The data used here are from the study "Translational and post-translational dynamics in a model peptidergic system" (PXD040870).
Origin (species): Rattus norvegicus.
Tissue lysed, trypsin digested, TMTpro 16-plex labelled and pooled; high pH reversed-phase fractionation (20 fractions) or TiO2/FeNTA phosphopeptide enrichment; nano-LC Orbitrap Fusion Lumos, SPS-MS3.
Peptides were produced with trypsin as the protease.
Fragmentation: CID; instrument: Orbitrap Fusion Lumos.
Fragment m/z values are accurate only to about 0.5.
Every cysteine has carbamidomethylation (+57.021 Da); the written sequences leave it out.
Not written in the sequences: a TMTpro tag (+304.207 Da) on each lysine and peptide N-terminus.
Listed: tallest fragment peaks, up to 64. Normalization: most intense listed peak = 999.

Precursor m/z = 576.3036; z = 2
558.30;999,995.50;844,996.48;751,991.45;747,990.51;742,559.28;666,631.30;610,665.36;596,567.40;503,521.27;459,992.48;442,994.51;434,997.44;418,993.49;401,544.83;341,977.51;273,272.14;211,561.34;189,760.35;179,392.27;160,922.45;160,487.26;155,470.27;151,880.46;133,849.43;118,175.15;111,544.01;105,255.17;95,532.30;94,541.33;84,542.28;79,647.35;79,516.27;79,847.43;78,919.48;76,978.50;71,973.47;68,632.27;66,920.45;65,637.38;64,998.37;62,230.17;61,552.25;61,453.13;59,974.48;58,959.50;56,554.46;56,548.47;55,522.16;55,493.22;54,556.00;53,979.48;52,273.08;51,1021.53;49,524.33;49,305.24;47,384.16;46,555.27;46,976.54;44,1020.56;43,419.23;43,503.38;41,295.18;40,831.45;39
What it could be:
* SEGSPSQR	55%
* SESGTNPR	25%
Another sequence also explains some of the peaks.
Fragment assignments (first sequence):
mz,ion
175.15,y1
487.26,y4
631.30,y6
760.35,y7
392.27,b1
521.27,b2
665.36,b4
849.43,b6
977.51,b7
470.27,y4-NH3
503.38,b2-H2O
647.35,b4-H2O
831.45,b6-H2O
959.50,b7-H2O
493.22,a2
637.38,a4
567.40,precursor-H2O++
522.16,b2 iso1
632.27,y6 iso1
978.50,b7 iso1